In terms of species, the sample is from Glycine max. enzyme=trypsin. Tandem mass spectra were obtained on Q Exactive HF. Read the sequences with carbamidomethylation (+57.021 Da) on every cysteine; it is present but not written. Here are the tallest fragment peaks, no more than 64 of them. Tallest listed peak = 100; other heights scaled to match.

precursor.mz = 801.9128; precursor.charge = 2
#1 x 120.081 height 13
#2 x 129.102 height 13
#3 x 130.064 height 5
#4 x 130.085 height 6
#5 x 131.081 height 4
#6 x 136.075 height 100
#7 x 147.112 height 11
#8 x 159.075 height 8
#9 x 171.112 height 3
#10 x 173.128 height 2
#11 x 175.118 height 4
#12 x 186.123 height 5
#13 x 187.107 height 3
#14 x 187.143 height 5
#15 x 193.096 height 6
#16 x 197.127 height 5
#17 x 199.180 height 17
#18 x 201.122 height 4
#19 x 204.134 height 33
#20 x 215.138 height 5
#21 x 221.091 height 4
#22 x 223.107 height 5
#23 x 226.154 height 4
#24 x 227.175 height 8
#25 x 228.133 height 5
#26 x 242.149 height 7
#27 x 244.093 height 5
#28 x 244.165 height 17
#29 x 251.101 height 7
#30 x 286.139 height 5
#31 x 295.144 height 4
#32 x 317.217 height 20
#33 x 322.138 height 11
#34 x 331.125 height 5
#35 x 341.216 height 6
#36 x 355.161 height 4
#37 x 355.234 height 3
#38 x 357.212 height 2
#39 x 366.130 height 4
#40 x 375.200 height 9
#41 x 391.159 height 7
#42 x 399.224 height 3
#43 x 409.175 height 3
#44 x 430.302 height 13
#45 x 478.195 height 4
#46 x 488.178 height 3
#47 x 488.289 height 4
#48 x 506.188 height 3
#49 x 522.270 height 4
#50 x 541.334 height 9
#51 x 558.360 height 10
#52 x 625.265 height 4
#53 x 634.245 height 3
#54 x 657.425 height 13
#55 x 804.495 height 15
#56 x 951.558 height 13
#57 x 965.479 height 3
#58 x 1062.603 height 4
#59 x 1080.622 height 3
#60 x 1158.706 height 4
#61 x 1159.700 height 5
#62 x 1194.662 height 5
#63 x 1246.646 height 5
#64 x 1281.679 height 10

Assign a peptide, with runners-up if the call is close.
TGYSDQFFVQLLGK
Estimated confidence: 99%
Next best: none

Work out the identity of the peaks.
120.081 -> imm(F), 129.102 -> y1-18, 130.085 -> y1-17, 131.081 -> a2, 136.075 -> imm(Y), 147.112 -> y1, 159.075 -> b2, 171.112 -> int. LG, 186.123 -> y2-18, 187.107 -> y2-17, 193.096 -> int. GY-28, 199.180 -> int. LL-28, 204.134 -> y2, 221.091 -> int. GY, 223.107 -> int. YS-28, 227.175 -> int. LL, 228.133 -> int. VQ, 242.149 -> int. QL, 244.093 -> int. DQ, 251.101 -> int. YS, 295.144 -> int. FF, 317.217 -> y3, 322.138 -> b3, 331.125 -> int. SDQ, 341.216 -> int. VQL, 355.234 -> int. QLL, 366.130 -> int. YSD, 375.200 -> int. FVQ, 391.159 -> b4-18, 409.175 -> b4, 430.302 -> y4, 478.195 -> int. SDQF, 488.289 -> int. FVQL, 506.188 -> b5-18, 522.270 -> int. QFFV, 541.334 -> y5-17, 558.360 -> y5, 634.245 -> b6-18, 657.425 -> y6, 804.495 -> y7, 951.558 -> y8, 1062.603 -> y9-17, 1281.679 -> y11